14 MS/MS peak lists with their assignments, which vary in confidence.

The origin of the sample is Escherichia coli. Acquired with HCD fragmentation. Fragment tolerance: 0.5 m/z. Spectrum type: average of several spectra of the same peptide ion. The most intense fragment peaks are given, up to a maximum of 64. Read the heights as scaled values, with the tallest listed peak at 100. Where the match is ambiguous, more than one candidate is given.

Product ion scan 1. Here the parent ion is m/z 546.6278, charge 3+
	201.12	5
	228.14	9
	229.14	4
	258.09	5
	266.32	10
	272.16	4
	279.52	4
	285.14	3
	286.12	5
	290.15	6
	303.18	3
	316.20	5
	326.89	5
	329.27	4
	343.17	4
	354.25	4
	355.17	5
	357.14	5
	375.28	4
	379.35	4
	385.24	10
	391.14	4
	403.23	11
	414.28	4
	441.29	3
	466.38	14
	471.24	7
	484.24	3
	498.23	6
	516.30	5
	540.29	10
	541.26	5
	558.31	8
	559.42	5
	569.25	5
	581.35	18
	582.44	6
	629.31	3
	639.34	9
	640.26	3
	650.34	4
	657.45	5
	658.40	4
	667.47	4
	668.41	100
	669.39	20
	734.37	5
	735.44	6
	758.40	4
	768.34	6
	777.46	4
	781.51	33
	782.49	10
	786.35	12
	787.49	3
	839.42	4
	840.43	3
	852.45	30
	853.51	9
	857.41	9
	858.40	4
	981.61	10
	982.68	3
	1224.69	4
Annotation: y(3) 379.35 | y(4) 466.38 | y(5) 581.35 | y(6) 668.41 | y(7) 781.51 | y(8) 852.45 | y(9) 981.61 | y(12) 1224.69 | b(3) 286.12 | b(4) 414.28 | b(5) 471.24 | b(6) 558.31 | b(7) 657.45 | b(8) 786.35 | b(9) 857.41 | b(6)-H2O 540.29 | b(7)-H2O 639.34 | b(8)-H2O 768.34 | b(9)-H2O 839.42 | a(3) 258.09 | a(7) 629.31 | y(5) 13C 582.44 | y(6) 13C 669.39 | y(7) 13C 782.49 | b(8) 13C 787.49 | y(8) 13C 853.51 | b(9) 13C 858.40 | y(9) 13C 982.68
Ranking:
  ADVQGSVEAISDSL[Label:13C(6)]LK, 99%
Matched intensity: 66% | Backbone bonds with an ion: 11 of 15 | From protein: Translation initiation factor IF-2 (infB, P0A705) | Organism: Escherichia coli

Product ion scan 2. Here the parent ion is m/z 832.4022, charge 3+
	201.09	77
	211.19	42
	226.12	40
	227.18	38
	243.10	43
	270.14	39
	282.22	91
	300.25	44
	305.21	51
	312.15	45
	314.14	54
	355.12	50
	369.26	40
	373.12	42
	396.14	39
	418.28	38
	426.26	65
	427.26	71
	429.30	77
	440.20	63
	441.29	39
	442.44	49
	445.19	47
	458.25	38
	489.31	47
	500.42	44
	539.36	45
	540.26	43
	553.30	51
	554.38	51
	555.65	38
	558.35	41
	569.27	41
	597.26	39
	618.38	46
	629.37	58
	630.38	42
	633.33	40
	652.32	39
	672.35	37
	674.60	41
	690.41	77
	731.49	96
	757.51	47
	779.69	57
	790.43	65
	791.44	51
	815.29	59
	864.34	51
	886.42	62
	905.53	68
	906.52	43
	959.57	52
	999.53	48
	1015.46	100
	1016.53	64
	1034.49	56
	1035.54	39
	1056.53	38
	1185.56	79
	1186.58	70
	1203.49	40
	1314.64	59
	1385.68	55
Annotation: y(3) 429.30 | y(4) 558.35 | y(5) 629.37 | y(6) 757.51 | y(7) 886.42 | y(8) 1015.46 | y(10) 1185.56 | y(11) 1314.64 | y(12) 1385.68 | b(8) 864.34 | y(8) 13C 1016.53 | y(10) 13C 1186.58
Ranking:
  NVEGSVYDFVAEGIEEQAEYL[Label:13C(6)]K, 90%
Matched intensity: 23% | Backbone bonds with an ion: 10 of 21 | From protein: ATP-binding protein Uup (uup, P43672) | Organism: Escherichia coli

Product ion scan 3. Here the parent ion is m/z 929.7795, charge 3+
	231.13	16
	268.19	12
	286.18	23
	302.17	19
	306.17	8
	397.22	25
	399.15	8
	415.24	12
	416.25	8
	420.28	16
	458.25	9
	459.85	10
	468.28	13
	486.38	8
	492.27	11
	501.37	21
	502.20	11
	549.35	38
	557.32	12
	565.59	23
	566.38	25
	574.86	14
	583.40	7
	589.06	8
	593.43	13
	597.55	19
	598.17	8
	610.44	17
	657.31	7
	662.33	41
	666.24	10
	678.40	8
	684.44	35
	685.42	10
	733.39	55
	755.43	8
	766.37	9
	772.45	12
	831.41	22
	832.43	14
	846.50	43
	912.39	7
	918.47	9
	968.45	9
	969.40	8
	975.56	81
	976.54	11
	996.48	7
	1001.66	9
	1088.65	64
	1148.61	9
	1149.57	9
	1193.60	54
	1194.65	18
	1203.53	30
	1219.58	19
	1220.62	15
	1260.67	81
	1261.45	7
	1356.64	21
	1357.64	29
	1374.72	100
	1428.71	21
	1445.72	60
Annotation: y(2) 306.17 | y(3) 420.28 | y(4) 549.35 | y(5) 662.33 | y(6) 733.39 | y(7) 846.50 | y(8) 975.56 | y(9) 1088.65 | y(10) 1203.53 | y(11) 1260.67 | y(12) 1374.72 | y(13) 1445.72 | b(6) 666.24 | y(12)-NH3 1357.64 | y(13)-NH3 1428.71 | a(7) 766.37 | b(14)-H2O²⁺ or y(20)-H2O³⁺ 755.43 | y(8) 13C 976.54
Ranking:
  AGMMDC[Carbamidomethyl]KKAL[Label:13C(6)]TEANGDIELAIENMR, 99%
Matched intensity: 52% | Backbone bonds with an ion: 13 of 24 | From protein: Elongation factor Ts (tsf, P0A6P1) | Organism: Escherichia coli

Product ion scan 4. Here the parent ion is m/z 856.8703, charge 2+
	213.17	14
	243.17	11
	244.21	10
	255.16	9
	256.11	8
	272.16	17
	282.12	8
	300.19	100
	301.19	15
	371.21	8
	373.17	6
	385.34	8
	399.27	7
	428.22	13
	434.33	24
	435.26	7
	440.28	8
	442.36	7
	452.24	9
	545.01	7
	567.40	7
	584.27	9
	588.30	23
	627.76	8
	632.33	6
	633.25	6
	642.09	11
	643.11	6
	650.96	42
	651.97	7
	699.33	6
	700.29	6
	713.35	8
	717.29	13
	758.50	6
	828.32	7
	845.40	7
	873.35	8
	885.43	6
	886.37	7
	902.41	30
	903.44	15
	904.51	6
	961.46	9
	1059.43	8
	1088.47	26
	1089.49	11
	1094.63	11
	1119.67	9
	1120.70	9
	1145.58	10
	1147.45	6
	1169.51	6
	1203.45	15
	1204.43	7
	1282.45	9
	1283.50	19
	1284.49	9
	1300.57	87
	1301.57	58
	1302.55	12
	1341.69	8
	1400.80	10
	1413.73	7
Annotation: y(2) 243.17 | y(4) 428.22 | y(5) 588.30 | y(6) 717.29 | y(7) 845.40 | y(8) 902.41 | y(9) 1088.47 | y(10) 1203.45 | y(11) 1300.57 | y(11)²⁺ 650.96 | y(12) 1413.73 | b(3) 300.19 | y(6)-H2O 699.33 | y(8)-NH3 885.43 | y(11)-H2O 1282.45 | y(11)-NH3 1283.50 | b(3)-H2O 282.12 | a(3) 272.16 | a(4) 385.34 | y(8) 13C 903.44 | y(9) 13C 1089.49 | y(10) 13C 1204.43 | y(11)-NH3 13C 1284.49 | y(11) 13C 1301.57
Ranking:
  GELLPDWGQEC[Carbamidomethyl]ANSH, 99%
Matched intensity: 61% | Backbone bonds with an ion: 10 of 14 | From protein: Endoglucanase (bcsZ, P37651) | Organism: Escherichia coli

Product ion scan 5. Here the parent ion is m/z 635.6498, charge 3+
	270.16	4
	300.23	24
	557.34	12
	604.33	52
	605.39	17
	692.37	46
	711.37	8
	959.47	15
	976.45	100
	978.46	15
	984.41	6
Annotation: y(6) 692.37 | y(9) 976.45 | b(2) 300.23 | b(5) 557.34 | y(9)-NH3 959.47 | b(7)-H2O 711.37
Ranking:
  IWGVTGDSLNGLSDSLN[Deamidated]R, 70%
  IWGVTGDSLN[Deamidated]GLSDSLNR, 20%
From protein: Pyruvate dehydrogenase [ubiquinone] (poxB, P07003) | Organism: Escherichia coli

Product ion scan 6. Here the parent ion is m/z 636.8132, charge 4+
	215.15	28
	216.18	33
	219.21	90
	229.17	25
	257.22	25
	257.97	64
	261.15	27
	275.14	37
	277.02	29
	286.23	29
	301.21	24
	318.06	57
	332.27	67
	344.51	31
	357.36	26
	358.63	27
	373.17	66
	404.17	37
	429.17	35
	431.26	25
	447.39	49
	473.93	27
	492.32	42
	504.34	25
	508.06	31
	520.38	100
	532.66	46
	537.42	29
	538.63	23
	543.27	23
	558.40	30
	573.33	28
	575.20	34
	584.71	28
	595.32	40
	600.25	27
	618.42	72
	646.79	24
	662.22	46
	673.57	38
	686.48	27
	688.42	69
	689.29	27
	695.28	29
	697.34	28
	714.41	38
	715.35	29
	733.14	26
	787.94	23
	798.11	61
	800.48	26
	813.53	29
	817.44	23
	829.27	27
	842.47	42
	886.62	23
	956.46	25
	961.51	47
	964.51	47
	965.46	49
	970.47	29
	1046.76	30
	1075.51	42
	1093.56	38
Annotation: y(2) 275.14 | y(3) 332.27 | y(4) 447.39 | y(5) 575.20 | y(6) 688.42 | y(7) 817.44 | y(8) 964.51 | y(9) 1093.56 | y(17)²⁺ 956.46 | b(3) 301.21 | y(2)-H2O 257.22 | y(6) 13C 689.29
Ranking:
  QGN[Deamidated]GFKTL[Label:13C(6)]AEGQNVEFEIQDGQK, 70%
  QGNGFKTL[Label:13C(6)]AEGQN[Deamidated]VEFEIQDGQK, 25%
From protein: Cold shock-like protein CspC (cspC, P0A9Y6) | Organism: Escherichia coli

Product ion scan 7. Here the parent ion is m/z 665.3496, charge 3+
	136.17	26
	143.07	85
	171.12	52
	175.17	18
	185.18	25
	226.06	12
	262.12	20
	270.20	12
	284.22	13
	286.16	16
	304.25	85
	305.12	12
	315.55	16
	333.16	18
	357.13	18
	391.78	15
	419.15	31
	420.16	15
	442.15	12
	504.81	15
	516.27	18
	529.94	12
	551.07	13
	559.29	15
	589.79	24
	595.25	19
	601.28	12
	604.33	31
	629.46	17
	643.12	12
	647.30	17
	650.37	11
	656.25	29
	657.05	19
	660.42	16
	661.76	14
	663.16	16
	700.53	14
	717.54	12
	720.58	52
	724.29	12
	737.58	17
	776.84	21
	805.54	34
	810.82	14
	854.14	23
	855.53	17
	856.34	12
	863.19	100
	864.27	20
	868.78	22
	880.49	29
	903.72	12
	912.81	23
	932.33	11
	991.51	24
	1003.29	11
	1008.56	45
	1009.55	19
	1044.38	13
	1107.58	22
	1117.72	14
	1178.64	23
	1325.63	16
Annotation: y(1) 175.17 | y(2) 304.25 | y(3) 419.15 | y(5) 604.33 | y(6) 717.54 | y(7) 880.49 | y(8) 1008.56 | y(8)²⁺ 504.81 | y(9) 1107.58 | y(10) 1178.64 | y(10)²⁺ 589.79 | y(11) 1325.63 | y(12)²⁺ 720.58 | y(13)²⁺ 776.84 | y(14)²⁺ 805.54 | y(15)²⁺ 863.19 | y(16)²⁺ 912.81 | b(2) 171.12 | b(3) 270.20 | b(5) 442.15 | b(14)²⁺ 724.29 | y(2)-H2O 286.16 | y(8)-NH3 991.51 | y(15)-H2O²⁺ 854.14 | a(2) 143.07 | immonium Y 136.17 | y(8) 13C 1009.55
Ranking:
  GLVDGLNFAVQYLGKN[Deamidated]ER, 99%
Matched intensity: 60% | Backbone bonds with an ion: 16 of 17 | From protein: Outer membrane porin F (ompF, P02931) | Organism: Escherichia coli

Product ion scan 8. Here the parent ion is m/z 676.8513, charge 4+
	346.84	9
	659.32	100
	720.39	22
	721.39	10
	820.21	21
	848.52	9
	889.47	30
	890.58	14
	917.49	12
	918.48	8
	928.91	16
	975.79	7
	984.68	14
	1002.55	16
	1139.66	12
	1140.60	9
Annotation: y(8) 889.47 | y(9) 1002.55 | y(10) 1139.66 | y(17)²⁺ 928.91 | b(6) 720.39 | b(7) 848.52 | b(8)-H2O 917.49 | b(6) 13C 721.39 | y(8) 13C 890.58 | y(10) 13C 1140.60
Ranking:
  LHQQNVQSIETSSLHLGLLGDMQR, 60%

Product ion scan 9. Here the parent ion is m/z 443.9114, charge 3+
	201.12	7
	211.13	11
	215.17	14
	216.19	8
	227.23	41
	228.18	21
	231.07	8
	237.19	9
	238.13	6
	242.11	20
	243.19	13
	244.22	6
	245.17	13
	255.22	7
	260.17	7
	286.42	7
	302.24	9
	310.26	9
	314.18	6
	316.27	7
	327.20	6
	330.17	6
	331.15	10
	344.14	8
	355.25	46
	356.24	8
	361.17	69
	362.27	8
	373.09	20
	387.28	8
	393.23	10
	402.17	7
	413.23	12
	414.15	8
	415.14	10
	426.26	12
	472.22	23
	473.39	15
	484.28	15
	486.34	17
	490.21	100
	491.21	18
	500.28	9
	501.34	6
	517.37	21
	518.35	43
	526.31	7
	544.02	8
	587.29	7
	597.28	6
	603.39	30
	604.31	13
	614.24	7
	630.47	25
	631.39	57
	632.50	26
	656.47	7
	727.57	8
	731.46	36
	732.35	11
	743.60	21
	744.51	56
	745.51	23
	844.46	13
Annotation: y(3) 361.17 | y(4) 490.21 | y(5) 603.39 | y(5)²⁺ 302.24 | y(7) 731.46 | y(8) 844.46 | b(2) 227.23 | b(3) 355.25 | b(4) 486.34 | b(6) 656.47 | b(7) 727.57 | y(4)-H2O 472.22 | a(3) 327.20 | b(3) 13C 356.24 | y(3) 13C 362.27 | y(4) 13C 491.21 | y(5) 13C 604.31 | y(7) 13C 732.35
Ranking:
  LLQMLGALEGER, 99%
Matched intensity: 42% | Backbone bonds with an ion: 8 of 11 | From protein: ATP-dependent RNA helicase HrpB (hrpB, P37024) | Organism: Escherichia coli

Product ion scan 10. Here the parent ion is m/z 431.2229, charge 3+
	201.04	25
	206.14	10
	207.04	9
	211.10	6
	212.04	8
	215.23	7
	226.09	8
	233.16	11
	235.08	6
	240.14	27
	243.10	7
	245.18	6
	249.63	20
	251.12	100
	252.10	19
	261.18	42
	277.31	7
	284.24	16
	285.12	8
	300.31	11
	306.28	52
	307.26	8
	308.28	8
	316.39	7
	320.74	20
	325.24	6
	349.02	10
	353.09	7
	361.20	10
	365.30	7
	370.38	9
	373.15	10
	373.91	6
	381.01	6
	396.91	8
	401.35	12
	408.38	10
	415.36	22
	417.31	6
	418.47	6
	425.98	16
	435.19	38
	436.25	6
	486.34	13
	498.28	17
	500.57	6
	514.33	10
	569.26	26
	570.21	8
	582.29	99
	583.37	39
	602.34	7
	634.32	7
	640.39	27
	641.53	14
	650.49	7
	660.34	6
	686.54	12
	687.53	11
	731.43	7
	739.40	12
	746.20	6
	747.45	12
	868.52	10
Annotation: y(2) 361.20 | y(3) 498.28 | y(3)²⁺ 249.63 | y(4) 569.26 | y(5) 640.39 | y(5)²⁺ 320.74 | y(6) 739.40 | y(6)²⁺ 370.38 | y(7) 868.52 | y(7)²⁺ 435.19 | b(2) 240.14 | b(5)²⁺ 277.31 | b(6)-H2O 634.32 | a(2) 212.04 | a(3) 325.24 | y(4) 13C 570.21 | y(5) 13C 641.53
Ranking:
  E[Glu->pyro-Glu]QLAEVAAHWR, 99%
Matched intensity: 27% | Backbone bonds with an ion: 7 of 10 | From protein: Low specificity L-threonine aldolase (ltaE, P75823) | Organism: Escherichia coli

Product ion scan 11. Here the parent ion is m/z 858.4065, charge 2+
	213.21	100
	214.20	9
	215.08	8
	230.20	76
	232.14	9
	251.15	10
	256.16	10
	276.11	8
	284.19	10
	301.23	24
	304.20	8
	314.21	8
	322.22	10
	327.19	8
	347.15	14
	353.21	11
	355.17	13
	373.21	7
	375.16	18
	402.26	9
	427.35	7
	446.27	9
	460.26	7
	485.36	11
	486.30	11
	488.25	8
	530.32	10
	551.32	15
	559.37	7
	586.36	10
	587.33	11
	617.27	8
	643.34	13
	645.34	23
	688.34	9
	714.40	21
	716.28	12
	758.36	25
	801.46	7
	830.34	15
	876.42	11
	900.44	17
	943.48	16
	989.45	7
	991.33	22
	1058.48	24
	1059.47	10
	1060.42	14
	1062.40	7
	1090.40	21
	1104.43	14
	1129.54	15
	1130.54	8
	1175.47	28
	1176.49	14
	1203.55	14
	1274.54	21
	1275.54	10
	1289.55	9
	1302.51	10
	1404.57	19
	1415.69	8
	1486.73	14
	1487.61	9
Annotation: y(2) 230.20 | y(3) 301.23 | y(5) 551.32 | y(6) 714.40 | y(9) 943.48 | y(10) 1058.48 | y(11) 1129.54 | y(12) 1289.55 | y(12)²⁺ 645.34 | y(13) 1404.57 | b(2) 213.21 | b(4) 427.35 | b(5) 587.33 | b(8) 830.34 | b(12) 1302.51 | b(13) 1415.69 | b(14) 1486.73 | a(5) 559.37 | y(3)-NH3 or a(3) 284.19 | y(10) 13C 1059.47 | y(11) 13C 1130.54 | b(14) 13C 1487.61
Ranking:
  IVVDC[Carbamidomethyl]AN[Deamidated]GATYHIAPN, 99%
Matched intensity: 47% | Backbone bonds with an ion: 12 of 15 | From protein: Phosphoglucosamine mutase (glmM, P31120) | Organism: Escherichia coli

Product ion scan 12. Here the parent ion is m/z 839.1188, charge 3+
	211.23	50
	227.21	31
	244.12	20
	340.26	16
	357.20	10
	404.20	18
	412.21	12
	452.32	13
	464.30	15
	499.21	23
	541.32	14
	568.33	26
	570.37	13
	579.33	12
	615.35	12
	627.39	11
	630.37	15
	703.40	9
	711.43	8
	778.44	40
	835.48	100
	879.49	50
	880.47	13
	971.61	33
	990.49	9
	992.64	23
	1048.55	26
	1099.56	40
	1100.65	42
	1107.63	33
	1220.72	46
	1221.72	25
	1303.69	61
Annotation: y(2) 244.12 | y(4) 464.30 | y(7) 778.44 | y(8) 879.49 | y(9) 992.64 | y(10) 1107.63 | y(11) 1220.72 | b(2) 227.21 | b(3) 340.26 | b(5) 568.33 | b(9) 971.61 | b(11) 1099.56 | b(6)-NH3 711.43 | y(8) 13C 880.47 | y(11) 13C 1221.72
Ranking:
  LLIDIC[Carbamidomethyl]GGEAGPVIDITNEATL[Label:13C(6)]PK, 99%
Matched intensity: 48% | Backbone bonds with an ion: 12 of 23 | From protein: Phenylalanine--tRNA ligase beta subunit (pheT, P07395) | Organism: Escherichia coli

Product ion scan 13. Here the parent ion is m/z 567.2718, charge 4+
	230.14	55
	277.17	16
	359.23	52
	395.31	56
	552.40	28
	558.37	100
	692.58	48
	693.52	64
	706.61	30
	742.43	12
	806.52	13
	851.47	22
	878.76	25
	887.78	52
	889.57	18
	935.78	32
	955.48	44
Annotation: y(3) 395.31 | y(4) 558.37 | b(3) 359.23
Ranking:
  IMNDENFQHGGTNIHYL[Label:13C(6)]EK, 60%

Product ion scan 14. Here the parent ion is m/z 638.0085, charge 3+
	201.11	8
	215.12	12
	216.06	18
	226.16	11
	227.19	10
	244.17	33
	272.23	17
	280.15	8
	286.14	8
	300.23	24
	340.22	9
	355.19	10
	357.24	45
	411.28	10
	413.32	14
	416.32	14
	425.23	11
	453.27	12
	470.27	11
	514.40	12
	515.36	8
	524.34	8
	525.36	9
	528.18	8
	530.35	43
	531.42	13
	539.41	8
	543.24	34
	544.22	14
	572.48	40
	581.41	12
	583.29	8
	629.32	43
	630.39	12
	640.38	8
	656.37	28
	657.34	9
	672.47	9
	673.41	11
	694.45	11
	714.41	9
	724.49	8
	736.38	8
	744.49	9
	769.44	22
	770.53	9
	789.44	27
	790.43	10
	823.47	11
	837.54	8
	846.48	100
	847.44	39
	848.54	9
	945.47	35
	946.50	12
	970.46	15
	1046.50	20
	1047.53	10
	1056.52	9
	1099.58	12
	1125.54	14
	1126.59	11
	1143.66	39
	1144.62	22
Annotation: y(4) 416.32 | y(5) 530.35 | y(6) 629.32 | y(7) 789.44 | y(8) 846.48 | y(9) 945.47 | y(10) 1046.50 | y(11) 1143.66 | y(11)²⁺ 572.48 | b(2) 244.17 | b(3) 357.24 | b(4) 543.24 | b(5) 656.37 | b(6) 769.44 | b(2)-H2O 226.16 | b(3)-NH3 340.22 | a(2) 216.06 | y(5) 13C 531.42 | b(4) 13C 544.22 | y(6) 13C 630.39 | b(5) 13C 657.34 | b(6) 13C 770.53 | y(7) 13C 790.43 | y(8) 13C 847.44 | y(9) 13C 946.50 | y(10) 13C 1047.53 | y(11) 13C 1144.62
Ranking:
  NELWILPTVGC[Carbamidomethyl]VNGIAR, 99%
Matched intensity: 65% | Backbone bonds with an ion: 12 of 16 | From protein: Altronate dehydratase (uxaA, P42604) | Organism: Escherichia coli